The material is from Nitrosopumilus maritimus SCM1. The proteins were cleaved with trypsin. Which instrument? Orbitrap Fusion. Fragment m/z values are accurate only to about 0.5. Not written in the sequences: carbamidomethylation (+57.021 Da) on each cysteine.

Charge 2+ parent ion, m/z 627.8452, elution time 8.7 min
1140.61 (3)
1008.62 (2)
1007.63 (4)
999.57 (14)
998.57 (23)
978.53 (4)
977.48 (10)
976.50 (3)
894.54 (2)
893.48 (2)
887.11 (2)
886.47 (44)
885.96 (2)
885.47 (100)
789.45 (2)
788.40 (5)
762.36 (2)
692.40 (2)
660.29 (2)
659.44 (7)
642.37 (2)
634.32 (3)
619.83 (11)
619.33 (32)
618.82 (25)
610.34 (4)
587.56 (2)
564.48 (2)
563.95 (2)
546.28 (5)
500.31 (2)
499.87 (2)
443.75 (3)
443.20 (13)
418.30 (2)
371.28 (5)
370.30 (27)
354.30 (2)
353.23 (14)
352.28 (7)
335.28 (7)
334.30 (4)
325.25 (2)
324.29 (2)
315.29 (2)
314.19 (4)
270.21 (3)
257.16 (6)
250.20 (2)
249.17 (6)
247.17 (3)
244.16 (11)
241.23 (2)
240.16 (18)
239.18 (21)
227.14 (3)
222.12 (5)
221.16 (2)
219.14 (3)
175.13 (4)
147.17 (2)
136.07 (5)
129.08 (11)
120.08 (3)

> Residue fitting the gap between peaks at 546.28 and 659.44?
The gap equals 113.16 and corresponds to leucine or isoleucine (L/I), which has a residue mass of 113.08.

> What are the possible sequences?
QKLPEIQNER [0.99]

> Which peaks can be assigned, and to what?
y7+ (885.47), prec-H2O++ (619.33), b3+ (370.30), y8+ (998.57), b2-H2O+ (239.18), y8+ isotope (999.57), b3-NH3+ (353.23), y7++ (443.20), y5+ (659.44), b3-H2O+ (352.28), b2+ (257.16), y4+ (546.28), y6+ (788.40), b3+ isotope (371.28), y1+ (175.13), y5-NH3+ (642.37), y5+ isotope (660.29), y8++ (499.87), b3-NH3+ isotope (354.30), b6-NH3+ (692.40), y6+ isotope (789.45), y3+ (418.30)

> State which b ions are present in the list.
b2 and b3.

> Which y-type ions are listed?
y1, y3, y4, y5, y6, y7 and y8.